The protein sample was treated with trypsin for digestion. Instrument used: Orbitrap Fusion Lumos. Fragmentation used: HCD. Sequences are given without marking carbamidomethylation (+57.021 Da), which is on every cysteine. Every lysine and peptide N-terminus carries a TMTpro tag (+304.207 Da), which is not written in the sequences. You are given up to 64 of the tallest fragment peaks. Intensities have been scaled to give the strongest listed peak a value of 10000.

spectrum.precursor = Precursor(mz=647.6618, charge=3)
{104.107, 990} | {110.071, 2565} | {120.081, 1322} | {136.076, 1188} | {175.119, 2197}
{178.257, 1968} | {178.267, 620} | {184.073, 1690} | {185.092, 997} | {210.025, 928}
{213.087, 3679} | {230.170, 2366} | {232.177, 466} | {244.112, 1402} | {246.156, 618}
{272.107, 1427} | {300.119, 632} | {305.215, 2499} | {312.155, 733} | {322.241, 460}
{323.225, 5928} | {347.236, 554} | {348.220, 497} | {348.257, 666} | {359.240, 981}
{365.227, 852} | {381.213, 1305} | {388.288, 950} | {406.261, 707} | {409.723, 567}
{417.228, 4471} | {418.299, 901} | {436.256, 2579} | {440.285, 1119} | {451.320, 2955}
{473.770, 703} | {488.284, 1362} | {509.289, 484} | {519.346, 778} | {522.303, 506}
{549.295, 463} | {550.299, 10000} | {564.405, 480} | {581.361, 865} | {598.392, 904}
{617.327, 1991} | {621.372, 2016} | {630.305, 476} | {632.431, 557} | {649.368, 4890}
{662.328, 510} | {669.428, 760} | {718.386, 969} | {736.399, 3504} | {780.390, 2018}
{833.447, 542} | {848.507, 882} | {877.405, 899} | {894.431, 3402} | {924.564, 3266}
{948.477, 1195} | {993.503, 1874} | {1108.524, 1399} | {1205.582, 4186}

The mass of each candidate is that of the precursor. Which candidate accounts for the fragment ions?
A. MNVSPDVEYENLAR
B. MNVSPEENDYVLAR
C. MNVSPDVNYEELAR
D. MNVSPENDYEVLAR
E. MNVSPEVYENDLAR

C = MNVSPDVNYEELAR. Matched b and y ion counts: 13 for A, 11 for B, 16 for C, 10 for D and 10 for E.

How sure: almost certain, 99%
Peak annotations:
136.08	Y immonium
175.12	y(1)
185.09	internal SP
213.09	internal PD
246.16	y(2)
300.12	internal SPD
305.22	whole tag
312.16	internal PDV
359.24	y(3)
436.26	b(1)
488.28	y(4)
522.30	a(2)
550.30	b(2)
617.33	y(5)
621.37	a(3)
649.37	b(3)
718.39	b(4)-H2O
736.40	b(4)
780.39	y(6)
833.45	b(5)
877.41	y(7)-NH3
894.43	y(7)
948.48	b(6)
993.50	y(8)
1108.52	y(9)
1205.58	y(10)